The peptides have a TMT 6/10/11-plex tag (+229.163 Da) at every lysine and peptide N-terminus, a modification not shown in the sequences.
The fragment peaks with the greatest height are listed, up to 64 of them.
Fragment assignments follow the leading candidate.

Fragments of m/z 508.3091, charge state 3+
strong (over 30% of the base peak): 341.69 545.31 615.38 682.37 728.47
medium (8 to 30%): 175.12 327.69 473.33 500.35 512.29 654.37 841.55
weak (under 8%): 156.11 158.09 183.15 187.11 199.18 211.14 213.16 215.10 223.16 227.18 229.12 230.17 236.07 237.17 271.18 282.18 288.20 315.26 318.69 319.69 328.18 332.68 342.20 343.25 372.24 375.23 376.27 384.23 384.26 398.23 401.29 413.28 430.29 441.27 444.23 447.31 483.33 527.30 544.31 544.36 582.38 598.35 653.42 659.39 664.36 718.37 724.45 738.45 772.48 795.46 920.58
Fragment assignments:
y1 +R 175.12
y2 +L 288.20
y3 +L 401.29
y4 +V 500.35
y5 +D 615.38
y6 +I 728.47
y7 +L 841.55
b1 +L 343.25
b2 +S 430.29
b3 +D 545.31
b4 +H 682.37
b4²⁺ 341.69
b5 +L 795.46
b5²⁺ 398.23
b7²⁺ +ID 512.29
y1-NH3 158.09
y2-NH3 271.18
y3-NH3 384.26
y4-NH3 483.33
y5-NH3 598.35
b3-H2O 527.30
b4-H2O 664.36
b4-H2O²⁺ 332.68
a1 315.26
a4 654.37
int(DV-CO) 187.11
int(LI-CO) 199.18
int(VL) 213.16
int(DV) 215.10
int(LI) 227.18
int(ID) 229.12
int(IDV) 328.18
int(LID) 342.20
int(LIDV) 441.27
whole tag 230.17
Suggested sequence: LSDHLIDVLLR 0.99
Calculated mass: 1521.9082 Da
Share of listed intensity explained: 84%
Bond coverage: 10 of 10
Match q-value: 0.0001
Protein: RE34768p (Alg-2, Q8SYT2)
Position in protein: 112-122
Species: Drosophila melanogaster
Neutral mass: 1521.905 Da

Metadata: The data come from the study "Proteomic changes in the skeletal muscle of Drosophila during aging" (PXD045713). The sample was sourced from Drosophila melanogaster. Recorded for this sample: run type: fraction series; strain: w1118; material: thorax (skeletal muscle), male; mixed conditions: age 1 week and 8 weeks; fraction: 6. Proteins were proteolysed with trypsin. Acquisition: HCD on Orbitrap Fusion.